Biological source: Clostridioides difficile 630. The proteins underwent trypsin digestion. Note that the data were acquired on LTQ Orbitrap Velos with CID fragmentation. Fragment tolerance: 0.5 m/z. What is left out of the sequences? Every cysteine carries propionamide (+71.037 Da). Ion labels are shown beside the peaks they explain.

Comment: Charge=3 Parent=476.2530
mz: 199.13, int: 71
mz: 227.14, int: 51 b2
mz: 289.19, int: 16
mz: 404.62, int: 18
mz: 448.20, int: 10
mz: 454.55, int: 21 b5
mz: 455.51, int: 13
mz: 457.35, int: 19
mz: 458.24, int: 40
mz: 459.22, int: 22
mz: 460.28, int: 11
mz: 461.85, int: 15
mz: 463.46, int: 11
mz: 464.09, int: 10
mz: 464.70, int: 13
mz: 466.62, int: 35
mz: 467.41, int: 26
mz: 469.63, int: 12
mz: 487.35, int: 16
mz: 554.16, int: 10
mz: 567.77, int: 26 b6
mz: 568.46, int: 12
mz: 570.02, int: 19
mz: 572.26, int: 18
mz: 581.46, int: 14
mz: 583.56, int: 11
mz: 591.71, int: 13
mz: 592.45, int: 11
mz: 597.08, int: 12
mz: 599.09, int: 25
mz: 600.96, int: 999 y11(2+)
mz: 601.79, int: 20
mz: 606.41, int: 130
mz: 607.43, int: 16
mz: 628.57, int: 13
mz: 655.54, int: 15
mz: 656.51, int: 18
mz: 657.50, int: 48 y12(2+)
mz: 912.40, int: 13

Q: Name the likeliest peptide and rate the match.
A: LIGGLIMTHSDNR 99%

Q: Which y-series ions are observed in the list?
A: y11 and y12.

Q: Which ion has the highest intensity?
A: Assignment for m/z 600.96: y11(2+), i.e. the last 11 residues (GGLIMTHSDNR), charge 2+.

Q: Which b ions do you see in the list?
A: b2, b5 and b6.